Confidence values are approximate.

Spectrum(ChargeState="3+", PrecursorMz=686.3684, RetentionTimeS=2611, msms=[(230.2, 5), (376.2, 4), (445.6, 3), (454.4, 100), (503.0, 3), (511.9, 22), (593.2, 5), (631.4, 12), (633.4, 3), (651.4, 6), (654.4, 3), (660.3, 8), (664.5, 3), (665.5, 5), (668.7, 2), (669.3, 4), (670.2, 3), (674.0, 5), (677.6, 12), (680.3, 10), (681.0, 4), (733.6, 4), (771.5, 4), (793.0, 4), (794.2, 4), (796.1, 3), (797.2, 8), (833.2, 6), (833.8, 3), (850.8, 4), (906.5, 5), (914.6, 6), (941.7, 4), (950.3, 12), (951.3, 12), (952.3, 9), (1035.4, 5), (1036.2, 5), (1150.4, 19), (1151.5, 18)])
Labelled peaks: 376.2: y1 +K[+229.1629], 454.4: y7++, 511.9: y8++ +N[+0.9840], 593.2: b3 +[+229.1629]-YAE, 680.3: b4 +S, 906.5: b6 +IL, 1035.4: b7 +E, 1150.4: b8 +N[+0.9840], 1036.2: b7 iso1
Top candidate: [+229.1629]-YAESILEN[+0.9840]GSSSGRK[+229.1629]
ID confidence: 0.98
Modified residues: a TMT 6/10/11-plex tag on the N-terminus, deamidation on N8 and a TMT 6/10/11-plex tag on K15
Elemental formula: C82[13C]8H147N21[15N]2O31
Calculated monoisotopic mass: 2056.0842 Da
Error: -0.4 ppm
Explained intensity: 49%
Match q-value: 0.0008
Protein match: HECT domain E3 ubiquitin protein ligase 4 (Hectd4, E9Q2E4)
Organism: Mus musculus
Precursor neutral mass: 2056.083 Da
Stretches of unproven order: Y1-E3, G9-R14

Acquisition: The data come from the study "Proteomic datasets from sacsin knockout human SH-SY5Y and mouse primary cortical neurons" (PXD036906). Organism(s): Mus musculus. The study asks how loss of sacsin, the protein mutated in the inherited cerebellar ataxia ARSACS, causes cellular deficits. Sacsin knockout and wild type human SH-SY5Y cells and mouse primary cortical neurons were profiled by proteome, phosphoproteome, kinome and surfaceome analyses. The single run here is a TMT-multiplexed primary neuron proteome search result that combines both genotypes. The protein sample was treated with trypsin for digestion. Dissociation method: CID. Low-resolution MS/MS; allow 0.5 m/z on fragment masses.